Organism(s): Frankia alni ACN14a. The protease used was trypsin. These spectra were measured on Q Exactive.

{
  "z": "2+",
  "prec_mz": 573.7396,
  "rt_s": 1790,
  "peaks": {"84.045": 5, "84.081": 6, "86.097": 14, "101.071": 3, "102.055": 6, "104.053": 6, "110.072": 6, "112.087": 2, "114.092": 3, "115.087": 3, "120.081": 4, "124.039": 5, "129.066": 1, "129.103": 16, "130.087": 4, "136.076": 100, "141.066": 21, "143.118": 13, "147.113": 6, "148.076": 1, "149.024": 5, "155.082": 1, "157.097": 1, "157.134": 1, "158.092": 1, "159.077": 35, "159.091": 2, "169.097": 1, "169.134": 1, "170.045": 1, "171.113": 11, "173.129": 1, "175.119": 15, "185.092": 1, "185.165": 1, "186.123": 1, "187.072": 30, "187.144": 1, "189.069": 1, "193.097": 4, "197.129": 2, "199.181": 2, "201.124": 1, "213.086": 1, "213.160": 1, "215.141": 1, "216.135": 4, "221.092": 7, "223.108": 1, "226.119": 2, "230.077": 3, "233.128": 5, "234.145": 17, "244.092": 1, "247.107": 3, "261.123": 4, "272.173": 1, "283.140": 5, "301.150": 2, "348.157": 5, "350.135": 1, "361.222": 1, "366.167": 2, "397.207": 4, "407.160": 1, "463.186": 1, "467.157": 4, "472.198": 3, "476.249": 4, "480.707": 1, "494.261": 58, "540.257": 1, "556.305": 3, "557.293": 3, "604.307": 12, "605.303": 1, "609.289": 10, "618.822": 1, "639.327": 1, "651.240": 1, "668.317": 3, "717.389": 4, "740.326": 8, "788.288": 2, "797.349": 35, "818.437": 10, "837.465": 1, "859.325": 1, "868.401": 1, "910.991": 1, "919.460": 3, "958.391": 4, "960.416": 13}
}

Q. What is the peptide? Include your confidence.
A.
  GEYGMDPYSK - confident

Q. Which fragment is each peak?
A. 84.045 is immonium E-H2O; 84.081 is immonium K-NH3; 102.055 is immonium E; 104.053 is immonium M; 129.103 is y(1)-H2O; 130.087 is y(1)-NH3; 136.076 is immonium Y; 147.113 is y(1); 159.077 is a(2); 185.092 is DP-CO internal; 187.072 is b(2); 189.069 is GM internal; 193.097 is YG-CO internal; 213.086 is DP internal; 216.135 is y(2)-H2O; 221.092 is YG internal; 233.128 is PY-CO internal; 234.145 is y(2); 261.123 is PY internal; 348.157 is PYS internal; 350.135 is b(3); 397.207 is y(3); 407.160 is b(4); 463.186 is DPYS internal; 467.157 is YGMD internal; 472.198 is y(8)-NH3++; 476.249 is y(4)-H2O; 480.707 is y(8)++; 494.261 is y(4); 609.289 is y(5); 740.326 is y(6); 797.349 is y(7); 960.416 is y(8)
Looks chimeric with: GDGVTIGADVSR (2+), giving 175.119 is y(1); 230.077 is b(3); 361.222 is y(3); 604.307 is y(6); 717.389 is y(7); 818.437 is y(8)